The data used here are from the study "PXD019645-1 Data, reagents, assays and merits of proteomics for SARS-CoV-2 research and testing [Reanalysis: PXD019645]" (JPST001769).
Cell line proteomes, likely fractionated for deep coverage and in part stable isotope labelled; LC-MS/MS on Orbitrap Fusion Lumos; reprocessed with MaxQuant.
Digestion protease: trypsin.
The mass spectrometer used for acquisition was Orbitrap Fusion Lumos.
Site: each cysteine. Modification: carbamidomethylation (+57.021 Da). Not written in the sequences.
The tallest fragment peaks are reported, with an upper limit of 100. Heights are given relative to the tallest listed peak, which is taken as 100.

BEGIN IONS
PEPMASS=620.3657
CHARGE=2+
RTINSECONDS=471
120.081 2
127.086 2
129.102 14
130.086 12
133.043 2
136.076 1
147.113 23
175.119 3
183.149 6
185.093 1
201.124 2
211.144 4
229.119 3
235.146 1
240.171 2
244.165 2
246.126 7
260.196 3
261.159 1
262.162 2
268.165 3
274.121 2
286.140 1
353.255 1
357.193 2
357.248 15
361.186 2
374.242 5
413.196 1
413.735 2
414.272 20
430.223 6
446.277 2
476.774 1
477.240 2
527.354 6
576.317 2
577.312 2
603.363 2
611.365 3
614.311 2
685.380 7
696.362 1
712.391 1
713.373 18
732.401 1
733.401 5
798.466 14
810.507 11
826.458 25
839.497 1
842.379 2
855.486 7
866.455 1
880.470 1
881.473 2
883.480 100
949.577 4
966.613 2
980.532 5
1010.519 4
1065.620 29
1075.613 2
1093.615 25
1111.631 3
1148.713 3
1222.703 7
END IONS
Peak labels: 147.113 is y1 +K, 260.196 is y2 +L, 357.248 is y3 +P, 414.272 is y4 +G, 527.354 is y5 +L, 810.507 is y8 +PSV, 966.613 is y9 +R, 274.121 is b2 +CI, 430.223 is b3 +R, 614.311 is b5 +PS, 713.373 is b6 +V, 357.193 is b6^2, 826.458 is b7 +L, 413.735 is b7^2, 883.480 is b8 +G, 980.532 is b9 +P, 1093.615 is b10 +L, 129.102 is y1-18, 130.086 is y1-17, 949.577 is y9-17, 413.196 is b3-17, 866.455 is b8-17, 1075.613 is b10-18, 133.043 is a1, 246.126 is a2, 685.380 is a6, 798.466 is a7, 855.486 is a8, 1065.620 is a10, 611.365 is parent-18^2, 183.149 is internal PL-28, 185.093 is internal PS, 211.144 is internal PL, 268.165 is internal LGP
Sequence: CIRPSVLGPLK, confident, 99%
Modifications: only the fixed ones
Precursor mass error: -0.1 ppm
Cleavages seen: 8 of 10
Measured neutral mass: 1238.717 Da
Residues the ladder does not order: C1-I2, P4-S5